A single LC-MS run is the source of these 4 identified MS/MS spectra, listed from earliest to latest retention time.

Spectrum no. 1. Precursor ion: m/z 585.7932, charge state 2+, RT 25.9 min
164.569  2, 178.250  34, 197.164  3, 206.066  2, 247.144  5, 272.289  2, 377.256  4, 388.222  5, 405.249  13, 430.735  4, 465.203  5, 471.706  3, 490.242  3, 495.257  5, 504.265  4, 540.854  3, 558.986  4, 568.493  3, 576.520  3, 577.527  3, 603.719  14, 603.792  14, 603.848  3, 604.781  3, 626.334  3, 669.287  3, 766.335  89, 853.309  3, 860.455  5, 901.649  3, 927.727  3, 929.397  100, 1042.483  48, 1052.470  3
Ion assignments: 669.287: y5, 766.335: y6 +P, 929.397: y7 +Y, 465.203: y7^2, 1042.483: y8 +I, 405.249: b3 +KIY, 860.455: b7, 430.735: b7^2, 495.257: b8^2 +E, 388.222: b3-NH3, 377.256: a3
Peptide call: KIYPSRDEY
Estimated probability: 0.99
Alternatives: -
Elemental formula: C53H79N13O17
Precursor mass error: +0.1 ppm
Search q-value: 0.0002
Species: Homo sapiens

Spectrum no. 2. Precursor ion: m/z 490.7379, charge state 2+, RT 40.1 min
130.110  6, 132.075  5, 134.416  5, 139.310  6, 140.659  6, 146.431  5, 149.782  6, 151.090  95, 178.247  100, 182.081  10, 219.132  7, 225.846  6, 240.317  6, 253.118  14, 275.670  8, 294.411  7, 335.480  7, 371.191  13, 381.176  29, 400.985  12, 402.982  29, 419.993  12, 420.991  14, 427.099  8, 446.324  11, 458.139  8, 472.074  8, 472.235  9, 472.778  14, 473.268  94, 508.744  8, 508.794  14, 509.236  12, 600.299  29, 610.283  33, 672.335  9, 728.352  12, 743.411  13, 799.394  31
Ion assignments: 182.081: y1 +Y, 253.118: y2 +A, 381.176: y3 +Q, 509.236: y5 +GA, 610.283: y6 +T, 371.191: b4, 472.235: b5 +T, 600.299: b7 +GA, 728.352: b8 +Q, 799.394: b9 +A
Peptide call: VGDVTGAQAY
Estimated probability: 0.99
Alternatives: -
Elemental formula: C42H65N11O16
Precursor mass error: +0.2 ppm
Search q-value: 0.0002

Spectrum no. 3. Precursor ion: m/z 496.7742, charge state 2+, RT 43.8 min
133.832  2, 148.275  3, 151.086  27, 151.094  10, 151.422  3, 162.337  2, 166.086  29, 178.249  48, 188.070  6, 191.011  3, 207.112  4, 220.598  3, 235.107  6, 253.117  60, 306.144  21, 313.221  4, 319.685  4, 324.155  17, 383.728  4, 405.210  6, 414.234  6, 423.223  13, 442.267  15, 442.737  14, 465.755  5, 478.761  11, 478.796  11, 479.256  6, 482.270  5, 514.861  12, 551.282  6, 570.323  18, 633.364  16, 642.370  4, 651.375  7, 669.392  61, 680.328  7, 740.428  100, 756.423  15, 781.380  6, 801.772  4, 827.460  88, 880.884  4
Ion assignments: 166.086: y1 +F, 253.117: y2 +S, 324.155: y3 +A, 423.223: y4 +V, 551.282: y5 +Q, 680.328: y6 +E, 313.221: b3 +KIA, 442.267: b4 +E, 570.323: b5 +Q, 669.392: b6 +V, 740.428: b7 +A, 827.460: b8 +S, 414.234: b8^2, 235.107: y2-H2O, 306.144: y3-H2O, 405.210: y4-H2O, 651.375: b6-H2O
Peptide call: KIAEQVASF
Estimated probability: 0.99
Alternatives: -
Elemental formula: C45H73N11O14
Precursor mass error: +0.0 ppm
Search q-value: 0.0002
Species: Homo sapiens

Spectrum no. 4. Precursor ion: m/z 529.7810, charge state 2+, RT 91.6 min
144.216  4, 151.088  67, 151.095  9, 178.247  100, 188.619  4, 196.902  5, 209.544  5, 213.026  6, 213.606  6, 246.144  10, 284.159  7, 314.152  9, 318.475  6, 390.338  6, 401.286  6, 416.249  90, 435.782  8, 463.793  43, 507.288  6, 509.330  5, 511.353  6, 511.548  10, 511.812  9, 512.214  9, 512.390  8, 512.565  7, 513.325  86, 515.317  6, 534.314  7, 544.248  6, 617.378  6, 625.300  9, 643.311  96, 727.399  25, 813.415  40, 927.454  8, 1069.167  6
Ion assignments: 246.144: y2 +NL, 416.249: y4 +GL, 515.317: y5 +V, 727.399: y7 +PD, 544.248: b5, 643.311: b6 +V, 813.415: b8 +GL, 927.454: b9 +N, 314.152: b3-H2O, 625.300: b6-H2O
Peptide call: ISMPDVGLNL
Estimated probability: 0.99
Alternatives: -
Elemental formula: C46H79N11O15S
Precursor mass error: -0.3 ppm
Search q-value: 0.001
Species: Homo sapiens

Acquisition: The sample analysed here came from Homo sapiens. Immunopeptidome study searching for HLA class I ligands derived from upstream open reading frames (uORFs) in malignant and benign tissues to find tumor-associated antigens. This deposit holds only benign CD34-enriched hematopoietic progenitor cells from five donors, each measured in 3 to 5 technical replicate injections. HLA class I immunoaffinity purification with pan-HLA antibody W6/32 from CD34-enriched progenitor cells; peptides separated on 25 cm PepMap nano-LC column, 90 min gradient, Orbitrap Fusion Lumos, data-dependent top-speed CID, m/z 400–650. Sample conditions: material: CD34-enriched hematopoietic progenitor cells from mobilized blood; clinical group: benign (no hematological malignancy); extract: HLA class I peptides (W6/32 immunoaffinity); method: nano-LC-MS/MS, Orbitrap Fusion Lumos, CID, positive. The analysis was done without digesting the sample with a protease. Precursors were fragmented using CID.